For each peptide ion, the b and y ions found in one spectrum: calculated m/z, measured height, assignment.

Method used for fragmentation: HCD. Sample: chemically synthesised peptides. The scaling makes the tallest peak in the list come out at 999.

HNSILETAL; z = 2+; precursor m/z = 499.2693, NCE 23
```
- 132.102:741 (y1)
- 203.139:537 (y2)
- 304.187:215 (y3)
- 347.680:158 (b6²⁺)
- 398.203:588 (b7²⁺)
- 433.722:110 (b8²⁺)
- 452.225:231 (b4)
- 565.309:395 (b5)
- 694.352:767 (b6)
- 795.400:710 (b7)
- 866.437:999 (b8)
```

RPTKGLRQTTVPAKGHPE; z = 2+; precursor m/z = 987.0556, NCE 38
```
- 245.113:999 (y2)
- 254.161:121 (b2)
- 355.209:43 (b3)
- 382.172:199 (y3)
- 439.194:164 (y4)
- 483.304:34 (b4)
- 567.289:114 (y5)
- 570.336:32 (b10²⁺)
- 619.870:51 (b11²⁺)
- 638.326:36 (y6)
- 653.409:48 (b6)
- 668.396:38 (b12²⁺)
- 703.915:85 (b13²⁺)
- 735.378:310 (y7)
- 767.962:236 (b14²⁺)
- 796.473:173 (b15²⁺)
- 809.510:35 (b7)
- 865.003:495 (b16²⁺)
- 909.005:29 (y17²⁺)
- 913.529:105 (b17²⁺)
- 1238.733:31 (b11)
- 1335.786:24 (b12)
- 1406.823:95 (b13)
- 1490.807:30 (y14)
- 1817.003:56 (y17)
```

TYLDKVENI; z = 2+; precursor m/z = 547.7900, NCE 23
```
- 132.102:68 (y1)
- 246.145:87 (y2)
- 265.118:554 (b2)
- 375.187:20 (y3)
- 378.202:72 (b3)
- 415.735:25 (y7²⁺)
- 425.221:5 (b7²⁺)
- 482.243:46 (b8²⁺)
- 493.229:22 (b4)
- 497.266:39 (y8²⁺)
- 602.351:35 (y5)
- 621.324:12 (b5)
- 717.378:275 (y6)
- 720.393:43 (b6)
- 830.462:999 (y7)
- 849.435:111 (b7)
- 963.478:112 (b8)
- 993.525:31 (y8)
```

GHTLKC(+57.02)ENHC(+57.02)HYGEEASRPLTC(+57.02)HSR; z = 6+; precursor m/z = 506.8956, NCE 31
```
- 175.119:204 (y1)
- 195.088:999 (b2)
- 200.109:174 (y3²⁺)
- 262.151:469 (y2)
- 280.124:109 (y4²⁺)
- 296.135:270 (b3)
- 395.537:177 (y10³⁺)
- 399.210:364 (y3)
- 409.219:59 (b4)
- 435.716:186 (y7²⁺)
- 458.865:88 (b11³⁺)
- 481.565:63 (y12³⁺)
- 500.572:196 (y13³⁺)
- 532.226:66 (b13³⁺)
- 539.248:141 (b9²⁺)
- 554.927:125 (y14³⁺)
- 557.283:309 (y9²⁺)
- 559.241:217 (y4)
- 575.240:84 (b14³⁺)
- 592.801:493 (y10²⁺)
- 600.613:164 (y15³⁺)
- 619.264:147 (b10²⁺)
- 657.323:729 (y11²⁺)
- 660.288:144 (y5)
- 687.793:187 (b11²⁺)
- 721.844:204 (y12²⁺)
- 750.355:692 (y13²⁺)
- 831.886:145 (y14²⁺)
- 870.425:73 (y7)
```

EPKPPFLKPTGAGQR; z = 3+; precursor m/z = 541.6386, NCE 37
```
- 175.119:75 (y1)
- 343.683:218 (y7²⁺)
- 360.199:20 (y3)
- 407.730:52 (y8²⁺)
- 488.258:230 (y5)
- 586.333:130 (y11²⁺)
- 589.305:275 (y6)
- 634.859:294 (y12²⁺)
- 686.358:999 (y7)
- 698.907:17 (y13²⁺)
- 814.453:81 (y8)
- 927.537:44 (y9)
- 1074.605:31 (y10)
- 1171.658:37 (y11)
```

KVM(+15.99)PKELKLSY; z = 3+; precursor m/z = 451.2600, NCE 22
```
- 182.081:583 (y1)
- 228.171:24 (b2)
- 269.113:335 (y2)
- 300.681:57 (b5²⁺)
- 365.202:52 (b6²⁺)
- 375.206:105 (b3)
- 376.713:38 (y6²⁺)
- 382.197:30 (y3)
- 421.744:25 (b7²⁺)
- 440.761:26 (y7²⁺)
- 472.259:69 (b4)
- 485.791:89 (b8²⁺)
- 489.287:130 (y8²⁺)
- 510.292:93 (y4)
- 542.333:304 (b9²⁺)
- 562.805:269 (y9²⁺)
- 585.849:389 (b10²⁺)
- 600.354:90 (b5)
- 612.339:999 (y10²⁺)
- 623.376:227 (y5)
- 752.419:230 (y6)
- 842.480:34 (b7)
- 977.567:72 (y8)
```